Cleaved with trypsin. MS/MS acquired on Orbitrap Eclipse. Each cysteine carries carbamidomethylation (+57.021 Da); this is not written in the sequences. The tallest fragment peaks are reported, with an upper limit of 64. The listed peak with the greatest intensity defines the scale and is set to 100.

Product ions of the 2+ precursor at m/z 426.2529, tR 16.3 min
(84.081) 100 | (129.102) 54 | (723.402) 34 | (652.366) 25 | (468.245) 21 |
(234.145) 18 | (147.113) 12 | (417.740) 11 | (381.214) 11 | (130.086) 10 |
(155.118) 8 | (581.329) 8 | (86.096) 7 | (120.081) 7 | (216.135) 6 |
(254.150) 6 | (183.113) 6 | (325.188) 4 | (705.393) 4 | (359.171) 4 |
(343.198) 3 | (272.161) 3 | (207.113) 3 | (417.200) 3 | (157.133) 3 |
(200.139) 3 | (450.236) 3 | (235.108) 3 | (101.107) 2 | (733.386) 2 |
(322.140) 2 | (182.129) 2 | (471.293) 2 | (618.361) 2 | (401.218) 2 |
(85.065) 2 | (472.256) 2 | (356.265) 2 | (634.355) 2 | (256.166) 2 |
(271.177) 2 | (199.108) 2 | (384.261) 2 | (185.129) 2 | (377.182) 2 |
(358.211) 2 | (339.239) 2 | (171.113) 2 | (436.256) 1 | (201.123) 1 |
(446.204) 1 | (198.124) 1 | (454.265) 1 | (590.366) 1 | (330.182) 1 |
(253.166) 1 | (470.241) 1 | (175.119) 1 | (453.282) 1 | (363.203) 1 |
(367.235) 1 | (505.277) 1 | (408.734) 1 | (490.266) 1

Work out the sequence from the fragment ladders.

Charge 2+ and m/z 426.2529 put the neutral mass of the precursor at 850.491 Da.

Take water plus a proton (19.018) as the start and read the y series from the C-terminus:
y1 147.113: +128.095 = K
y2 234.145: +87.032 = S
y3 381.214: +147.069 = F
y4 468.245: +87.031 = S
y5 581.329: +113.084 = L/I
y6 652.366: +71.037 = A
y7 723.402: +71.036 = A
Step from the last y ion to MH+: 128.10 = K

The b series goes from the N-terminus, and its starting value is a proton (1.007):
b2 200.139: +199.132 = a mass that would fit A + K
b3 271.177: +71.038 = A
b4 384.261: +113.084 = L/I
b5 471.293: +87.032 = S
b6 618.361: +147.068 = F
b7 705.393: +87.032 = S
From the last b ion to the whole peptide (MH+ - H2O): 128.09 = K

Peptide: KAAISFSK | calculated mass: 850.491 Da. These steps cannot tell L from I.

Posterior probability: 0.99
Fragment assignments: 84.081 imm. K-NH3, 86.096 imm. L/I, 101.107 a1, 120.081 imm. F, 129.102 y1-H2O, 130.086 y1-NH3, 147.113 y1, 157.133 int AI-CO, 182.129 b2-H2O, 183.113 b2-NH3, 185.129 int AI, 200.139 b2, 201.123 int IS, 207.113 int SF-CO, 216.135 y2-H2O, 234.145 y2, 235.108 int SF, 253.166 b3-H2O, 254.150 b3-NH3, 256.166 int AAI, 271.177 b3, 272.161 int AIS, 322.140 int SFS, 343.198 int AAIS, 356.265 a4, 363.203 y3-H2O, 367.235 b4-NH3, 381.214 y3, 384.261 b4, 417.740 precursor-NH3++, 450.236 y4-H2O, 453.282 b5-H2O, 454.265 b5-NH3, 468.245 y4, 471.293 b5, 581.329 y5, 590.366 a6, 618.361 b6, 634.355 y6-H2O, 652.366 y6, 705.393 b7, 723.402 y7